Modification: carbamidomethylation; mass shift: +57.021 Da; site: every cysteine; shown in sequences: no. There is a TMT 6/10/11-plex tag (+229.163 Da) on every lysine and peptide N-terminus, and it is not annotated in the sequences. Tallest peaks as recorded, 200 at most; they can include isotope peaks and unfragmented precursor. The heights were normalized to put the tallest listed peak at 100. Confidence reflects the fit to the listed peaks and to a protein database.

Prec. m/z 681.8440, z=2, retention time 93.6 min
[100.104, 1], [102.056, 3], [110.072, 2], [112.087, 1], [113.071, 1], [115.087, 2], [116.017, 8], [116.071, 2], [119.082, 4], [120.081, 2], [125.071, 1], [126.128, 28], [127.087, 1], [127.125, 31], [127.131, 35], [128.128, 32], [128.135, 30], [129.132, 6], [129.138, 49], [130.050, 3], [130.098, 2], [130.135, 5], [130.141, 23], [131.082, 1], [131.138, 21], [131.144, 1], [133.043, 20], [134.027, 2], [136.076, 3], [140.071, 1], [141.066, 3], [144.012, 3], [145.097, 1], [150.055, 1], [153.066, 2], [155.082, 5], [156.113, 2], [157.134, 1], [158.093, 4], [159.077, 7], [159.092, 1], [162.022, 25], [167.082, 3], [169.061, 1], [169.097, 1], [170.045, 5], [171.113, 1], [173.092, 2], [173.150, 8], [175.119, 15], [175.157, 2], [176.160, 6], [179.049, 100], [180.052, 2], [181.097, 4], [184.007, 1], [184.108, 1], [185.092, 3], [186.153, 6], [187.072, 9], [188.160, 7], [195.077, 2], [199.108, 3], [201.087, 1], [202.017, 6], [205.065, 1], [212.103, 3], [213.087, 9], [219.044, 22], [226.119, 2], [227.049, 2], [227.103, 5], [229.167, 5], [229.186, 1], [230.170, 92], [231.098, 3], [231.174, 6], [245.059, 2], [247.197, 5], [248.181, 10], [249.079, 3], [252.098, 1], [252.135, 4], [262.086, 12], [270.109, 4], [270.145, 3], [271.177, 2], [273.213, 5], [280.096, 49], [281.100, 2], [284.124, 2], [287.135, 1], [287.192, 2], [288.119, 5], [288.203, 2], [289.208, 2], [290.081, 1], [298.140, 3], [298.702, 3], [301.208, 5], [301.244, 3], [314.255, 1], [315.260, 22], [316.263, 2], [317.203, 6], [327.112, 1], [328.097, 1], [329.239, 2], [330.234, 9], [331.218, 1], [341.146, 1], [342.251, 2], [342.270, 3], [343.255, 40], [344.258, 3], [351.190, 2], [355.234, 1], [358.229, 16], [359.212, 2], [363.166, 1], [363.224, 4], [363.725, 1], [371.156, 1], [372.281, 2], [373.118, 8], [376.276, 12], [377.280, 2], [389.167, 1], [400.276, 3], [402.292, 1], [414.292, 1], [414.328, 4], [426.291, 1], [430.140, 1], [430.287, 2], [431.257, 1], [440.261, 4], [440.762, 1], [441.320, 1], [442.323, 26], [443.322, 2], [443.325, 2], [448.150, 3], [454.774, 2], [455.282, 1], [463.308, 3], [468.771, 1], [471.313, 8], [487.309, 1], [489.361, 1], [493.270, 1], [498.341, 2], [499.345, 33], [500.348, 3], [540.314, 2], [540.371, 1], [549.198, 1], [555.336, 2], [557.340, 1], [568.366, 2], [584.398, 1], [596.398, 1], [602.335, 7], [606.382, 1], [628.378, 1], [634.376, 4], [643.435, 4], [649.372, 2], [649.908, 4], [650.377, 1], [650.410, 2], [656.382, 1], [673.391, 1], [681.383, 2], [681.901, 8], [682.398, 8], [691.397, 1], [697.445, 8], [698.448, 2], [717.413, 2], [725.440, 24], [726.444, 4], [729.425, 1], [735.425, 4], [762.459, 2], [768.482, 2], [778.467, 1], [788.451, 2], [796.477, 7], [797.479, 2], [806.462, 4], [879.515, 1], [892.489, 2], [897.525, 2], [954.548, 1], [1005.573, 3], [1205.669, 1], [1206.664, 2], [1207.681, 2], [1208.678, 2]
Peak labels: 179.049 is y1+ | 280.096 is y2+ | 343.255 is b1+ | 442.323 is b2+ | 499.345 is b3+ | 596.398 is b4+ | 725.440 is b5+ | 796.477 is b6+ | 897.525 is b7+ | 954.548 is b8+ | 262.086 is y2-H2O+ | 448.150 is y4-H2O+ | 549.198 is y5-H2O+ | 778.467 is b6-H2O+ | 879.515 is b7-H2O+ | 315.260 is a1+ | 414.328 is a2+ | 697.445 is a5+ | 768.482 is a6+ | 270.109 is internal TGE-H2O | 284.124 is internal GPE | 288.119 is internal TGE | 298.140 is internal PEA | 389.167 is internal TGET | 102.056 is E immonium | 133.043 is C(cam) immonium | 230.170 is intact tag | 126.128 is reporter | 127.125 is reporter | 127.131 is reporter | 128.128 is reporter | 128.135 is reporter | 129.132 is reporter | 129.138 is reporter | 130.135 is reporter | 130.141 is reporter | 131.138 is reporter | 131.144 is reporter | 180.052 is y1+ iso1 | 231.174 is intact tag iso1 | 281.100 is y2+ iso1 | 316.263 is a1+ iso1 | 344.258 is b1+ iso1 | 443.325 is b2+ iso1 | 500.348 is b3+ iso1 | 698.448 is a5+ iso1 | 726.444 is b5+ iso1 | 797.479 is b6+ iso1
Call: IVGPEATGETC (0.99)
Monoisotopic mass: 1361.6700 Da; Share of listed intensity explained: 61%; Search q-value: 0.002; Termini: one end was not made by the enzyme; Stretches of unproven order: none

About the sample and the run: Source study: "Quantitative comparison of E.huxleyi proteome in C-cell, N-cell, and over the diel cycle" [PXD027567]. The sample originates from Emiliania huxleyi. The digesting enzyme was trypsin. Data were collected with HCD fragmentation on Q Exactive HF.